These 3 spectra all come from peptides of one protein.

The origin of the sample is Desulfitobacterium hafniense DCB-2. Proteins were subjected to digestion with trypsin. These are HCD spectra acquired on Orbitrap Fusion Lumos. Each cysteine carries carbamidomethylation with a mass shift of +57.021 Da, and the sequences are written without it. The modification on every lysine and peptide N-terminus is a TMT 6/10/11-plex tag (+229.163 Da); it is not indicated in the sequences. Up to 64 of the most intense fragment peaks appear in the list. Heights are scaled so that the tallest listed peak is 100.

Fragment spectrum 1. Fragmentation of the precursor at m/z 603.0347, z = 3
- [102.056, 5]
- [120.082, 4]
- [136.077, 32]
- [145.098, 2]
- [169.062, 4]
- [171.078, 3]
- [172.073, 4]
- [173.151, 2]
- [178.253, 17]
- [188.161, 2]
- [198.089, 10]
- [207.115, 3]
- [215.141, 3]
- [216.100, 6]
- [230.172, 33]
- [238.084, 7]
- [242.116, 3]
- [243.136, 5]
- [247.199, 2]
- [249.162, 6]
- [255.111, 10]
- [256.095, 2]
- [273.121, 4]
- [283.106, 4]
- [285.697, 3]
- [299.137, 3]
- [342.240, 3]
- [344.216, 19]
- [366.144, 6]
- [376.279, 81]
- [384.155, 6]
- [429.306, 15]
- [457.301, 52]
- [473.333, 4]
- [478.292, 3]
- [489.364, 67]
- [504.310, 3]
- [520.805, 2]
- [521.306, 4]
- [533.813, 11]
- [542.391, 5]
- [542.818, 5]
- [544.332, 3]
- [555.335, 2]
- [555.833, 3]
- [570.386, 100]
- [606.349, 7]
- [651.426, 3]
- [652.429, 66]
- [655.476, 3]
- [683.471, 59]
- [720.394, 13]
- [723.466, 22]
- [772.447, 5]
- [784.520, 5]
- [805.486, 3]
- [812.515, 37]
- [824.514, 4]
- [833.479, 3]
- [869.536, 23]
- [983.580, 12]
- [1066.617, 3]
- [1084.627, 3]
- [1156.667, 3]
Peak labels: 102.056 [immonium E], 136.077 [immonium Y], 172.073 [int GN], 198.089 [int NT-H2O], 215.141 [int IE-CO], 216.100 [int NT], 230.172 [whole tag], 243.136 [int IE], 255.111 [int GNT-H2O], 273.121 [int GNT], 344.216 [b1], 376.279 [y1], 429.306 [a2], 457.301 [b2], 489.364 [y2], 542.391 [a3], 570.386 [b3], 652.429 [y3], 655.476 [a4], 683.471 [b4], 723.466 [y4], 784.520 [a5], 812.515 [b5], 824.514 [y5], 869.536 [b6], 983.580 [b7], 1066.617 [b8-H2O], 1084.627 [b8]
First choice: NLLIEGNTAYLK
P(correct): 0.99

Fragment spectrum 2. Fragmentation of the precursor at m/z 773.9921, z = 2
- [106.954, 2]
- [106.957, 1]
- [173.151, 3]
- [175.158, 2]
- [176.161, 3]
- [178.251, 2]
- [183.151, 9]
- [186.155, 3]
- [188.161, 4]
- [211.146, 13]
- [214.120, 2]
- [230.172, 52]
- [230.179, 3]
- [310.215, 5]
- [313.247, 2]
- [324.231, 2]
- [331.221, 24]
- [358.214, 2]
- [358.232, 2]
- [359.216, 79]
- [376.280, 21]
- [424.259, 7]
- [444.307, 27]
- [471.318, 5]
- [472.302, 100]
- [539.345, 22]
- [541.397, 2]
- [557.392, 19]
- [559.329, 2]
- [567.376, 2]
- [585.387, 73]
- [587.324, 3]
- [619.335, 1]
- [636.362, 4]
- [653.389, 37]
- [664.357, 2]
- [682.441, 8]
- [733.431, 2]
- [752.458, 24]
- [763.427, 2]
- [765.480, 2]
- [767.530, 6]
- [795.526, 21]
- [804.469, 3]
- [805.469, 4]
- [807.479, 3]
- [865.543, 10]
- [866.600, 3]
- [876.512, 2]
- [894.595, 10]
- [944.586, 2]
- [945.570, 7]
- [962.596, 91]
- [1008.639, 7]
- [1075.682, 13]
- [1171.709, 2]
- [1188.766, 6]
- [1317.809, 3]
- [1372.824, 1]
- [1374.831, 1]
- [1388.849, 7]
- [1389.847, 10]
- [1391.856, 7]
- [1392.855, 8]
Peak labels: 183.151 [int LP-CO], 211.146 [int LP], 214.120 [int VN], 230.172 [whole tag], 310.215 [int PLV], 324.231 [int LLP], 331.221 [a1], 359.216 [b1], 376.280 [y1], 424.259 [int PLVN], 444.307 [a2], 472.302 [b2], 539.345 [y2], 557.392 [a3], 567.376 [b3-H2O], 585.387 [b3], 587.324 [int PLVNY], 636.362 [y3-NH3], 653.389 [y3], 682.441 [b4], 752.458 [y4], 765.480 [parent-NH3++], 767.530 [a5], 795.526 [b5], 865.543 [y5], 866.600 [a6], 894.595 [b6], 945.570 [y6-NH3], 962.596 [y6], 1008.639 [b7], 1075.682 [y7], 1171.709 [b8], 1188.766 [y8]
First choice: ELLPLVNYK
P(correct): 0.99

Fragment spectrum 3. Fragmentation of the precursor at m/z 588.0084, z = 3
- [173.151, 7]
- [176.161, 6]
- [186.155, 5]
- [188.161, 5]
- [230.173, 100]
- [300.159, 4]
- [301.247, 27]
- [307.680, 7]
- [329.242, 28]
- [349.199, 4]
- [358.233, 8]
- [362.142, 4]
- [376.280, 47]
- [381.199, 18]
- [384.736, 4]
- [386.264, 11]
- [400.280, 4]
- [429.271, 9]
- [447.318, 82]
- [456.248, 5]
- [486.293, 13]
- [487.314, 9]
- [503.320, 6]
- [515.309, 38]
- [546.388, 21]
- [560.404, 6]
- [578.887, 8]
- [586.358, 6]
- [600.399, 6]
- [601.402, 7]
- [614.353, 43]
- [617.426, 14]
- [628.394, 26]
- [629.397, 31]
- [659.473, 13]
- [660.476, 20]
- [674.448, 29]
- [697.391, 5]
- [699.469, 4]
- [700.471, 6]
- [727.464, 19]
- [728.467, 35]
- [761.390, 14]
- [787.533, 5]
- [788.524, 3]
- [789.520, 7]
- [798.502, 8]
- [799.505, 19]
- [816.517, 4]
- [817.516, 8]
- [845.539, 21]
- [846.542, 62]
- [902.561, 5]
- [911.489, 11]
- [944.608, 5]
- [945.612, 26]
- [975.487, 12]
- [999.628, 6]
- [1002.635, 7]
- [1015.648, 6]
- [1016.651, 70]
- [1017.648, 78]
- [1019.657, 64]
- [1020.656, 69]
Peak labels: 230.173 [whole tag], 358.233 [b1], 362.142 [int M[+15.9949]VD], 376.280 [y1], 429.271 [b2], 447.318 [y2], 486.293 [b3], 560.404 [y3], 586.358 [a4], 600.399 [y4-NH3], 614.353 [b4], 617.426 [y4], 674.448 [y5], 697.391 [b5-CH4SO], 761.390 [b5], 787.533 [y6], 902.561 [y7], 911.489 [b7-CH4SO], 975.487 [b7]
First choice: QAGQM[+15.9949]VDLGGIAK
P(correct): 0.99
Likely co-fragmented peptide: VGELVAK (2+, m/z 587.39): 386.264 [b2], 515.309 [b3], 546.388 [y3], 628.394 [b4], 659.473 [y4], 727.464 [b5], 798.502 [b6], 845.539 [y6]

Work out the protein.
FAD:protein FMN transferase (Dhaf_1499, B8FP26).

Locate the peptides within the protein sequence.
ELLPLVNYK (175-183), NLLIEGNTAYLK (184-195), QAGQMVDLGGIAK (196-208).

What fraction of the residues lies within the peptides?
The peptides cover 34 of the 380 residues, i.e. 9%.